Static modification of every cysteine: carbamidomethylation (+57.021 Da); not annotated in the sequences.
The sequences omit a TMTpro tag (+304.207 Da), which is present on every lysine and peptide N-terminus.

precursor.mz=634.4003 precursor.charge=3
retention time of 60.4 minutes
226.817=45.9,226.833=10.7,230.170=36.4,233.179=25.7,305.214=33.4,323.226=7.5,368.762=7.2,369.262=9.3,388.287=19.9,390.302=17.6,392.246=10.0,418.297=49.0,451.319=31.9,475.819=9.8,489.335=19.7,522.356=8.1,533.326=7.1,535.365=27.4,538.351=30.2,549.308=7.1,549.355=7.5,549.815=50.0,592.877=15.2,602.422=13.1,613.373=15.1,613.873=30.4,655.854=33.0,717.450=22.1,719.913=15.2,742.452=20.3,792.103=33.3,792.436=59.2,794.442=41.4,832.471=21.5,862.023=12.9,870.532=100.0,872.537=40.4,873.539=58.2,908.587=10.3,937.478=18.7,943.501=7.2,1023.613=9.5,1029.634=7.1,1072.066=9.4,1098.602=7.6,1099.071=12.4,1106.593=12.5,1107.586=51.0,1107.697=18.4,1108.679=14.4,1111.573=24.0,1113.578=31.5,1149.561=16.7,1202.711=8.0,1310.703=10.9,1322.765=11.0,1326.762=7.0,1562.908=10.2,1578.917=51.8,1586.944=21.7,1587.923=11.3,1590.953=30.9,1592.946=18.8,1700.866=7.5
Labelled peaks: y1 +K (451.32), y2 +S (538.35), y4 2+ +KV (535.37), y5 2+ +D (592.88), y8 2+ +AID (742.45), b1 +I (418.30), b2 +A (489.34), b3 +I (602.42), b4 +D (717.45), b5 +D (832.47), a1 (390.30), intact tag (305.21)
Best match: IAIDDKVSK (very high, 99%)
Molecular formula: C67[13C]21H152N14[15N]6O24 | Theoretical neutral mass: 1900.1815 Da | Precursor mass error: -1.3 ppm | Explained intensity: 21% | Bonds covered: 7 of 8 | Neutral mass: 1900.179 Da

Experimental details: The proteins were cleaved with trypsin. The peptides were measured on Orbitrap Fusion Lumos.